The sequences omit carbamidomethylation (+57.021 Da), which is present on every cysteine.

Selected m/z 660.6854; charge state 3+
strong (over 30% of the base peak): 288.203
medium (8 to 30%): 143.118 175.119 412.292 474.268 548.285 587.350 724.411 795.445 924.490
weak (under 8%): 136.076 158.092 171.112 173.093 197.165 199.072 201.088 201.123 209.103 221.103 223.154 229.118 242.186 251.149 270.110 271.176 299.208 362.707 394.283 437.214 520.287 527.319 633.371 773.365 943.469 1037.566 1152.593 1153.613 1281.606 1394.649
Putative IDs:
1. GLKLDTAEDLEAHIADLR (secure, 99%)
Mods: none | Mass error: +1.0 ppm | Intensity explained: 86% | Cleavages seen: 13 of 17 | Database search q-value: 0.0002 | Observed mass: 1979.034 Da
Interpreted peaks:
a2	143.118
y1-NH3	158.092
b2	171.112
internal-TA	173.093
y1	175.119
internal-AE	201.088
internal-LD-CO	201.123
internal-AH	209.103
internal-HI-CO	223.154
internal-LD	229.118
internal-LK	242.186
internal-HI	251.149
y2-NH3	271.176
y2	288.203
b3	299.208
y6++	362.707
b4-H2O	394.283
b4	412.292
internal-HIAD	437.214
y4	474.268
b5	527.319
y5	587.350
y6	724.411
y7	795.445
y8	924.490
b9	943.469
y9	1037.566
y10	1152.593

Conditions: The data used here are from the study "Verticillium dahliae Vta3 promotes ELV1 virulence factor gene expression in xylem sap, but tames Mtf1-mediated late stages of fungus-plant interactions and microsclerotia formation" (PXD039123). This sample is of Verticillium dahliae JR2 origin. The sample: strain: JR2; material: mycelium; medium: potato dextrose medium; time: 5 days growth; extract: GFP-Trap pull-down eluate. The enzyme used for digestion was trypsin. Measurements were performed with Q Exactive HF as the instrument. These are deconvoluted peaks, so an ion of higher charge, the precursor included, can appear at its 1+ m/z.